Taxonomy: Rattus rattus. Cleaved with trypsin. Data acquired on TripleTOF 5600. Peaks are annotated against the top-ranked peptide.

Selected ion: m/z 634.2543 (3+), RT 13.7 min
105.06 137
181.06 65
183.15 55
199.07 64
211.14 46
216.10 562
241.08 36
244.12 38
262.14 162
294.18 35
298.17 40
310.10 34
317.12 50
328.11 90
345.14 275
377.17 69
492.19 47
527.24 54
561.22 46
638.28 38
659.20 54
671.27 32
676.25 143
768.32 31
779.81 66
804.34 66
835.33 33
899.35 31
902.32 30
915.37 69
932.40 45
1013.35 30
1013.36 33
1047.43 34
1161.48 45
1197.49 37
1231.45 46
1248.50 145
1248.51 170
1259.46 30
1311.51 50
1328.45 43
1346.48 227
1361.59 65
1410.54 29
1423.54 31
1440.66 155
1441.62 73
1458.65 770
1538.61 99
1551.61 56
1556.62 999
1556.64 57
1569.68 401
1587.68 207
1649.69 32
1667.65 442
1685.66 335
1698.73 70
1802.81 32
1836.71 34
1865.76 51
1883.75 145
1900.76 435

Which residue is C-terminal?
Lysine, K.

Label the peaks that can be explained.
{"183.15": "int(PI-CO)", "199.07": "b2-NH3+", "211.14": "int(PI)", "216.10": "b2+", "262.14": "y2+", "328.11": "b3-NH3+", "345.14": "b3+", "377.17": "y3+", "492.19": "y4+", "561.22": "y5-H3PO4+", "659.20": "y5+", "676.25": "y6-H3PO4+", "804.34": "y7-H3PO4+", "902.32": "y7+", "932.40": "y8-H3PO4+", "1013.35": "y8-NH3+", "1047.43": "y9-H3PO4+", "1161.48": "y10-H3PO4+", "1248.50": "y11-H3PO4+", "1259.46": "y10+", "1328.45": "y11-H2O+", "1346.48": "y11+", "1361.59": "y12-H3PO4+", "1458.65": "y13-H3PO4+", "1538.61": "y13-H2O+", "1556.62": "y13+", "1587.68": "y14-H3PO4+", "1667.65": "y14-H2O+", "1685.66": "y14+", "1900.76": "prec+"}

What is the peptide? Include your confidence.
SQEPISNDQKDS(+79.97)DDDK (firm)

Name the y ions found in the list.
y2, y3, y4, y5, y7, y10, y11, y13 and y14.

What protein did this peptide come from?
Protein LYRIC (Mtdh, Q9Z1W6, Rattus norvegicus), residues 414 to 429.

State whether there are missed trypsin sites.
1 found, after K10.

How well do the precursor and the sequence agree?
+2.1 ppm, based on a calculated m/z of 634.2530.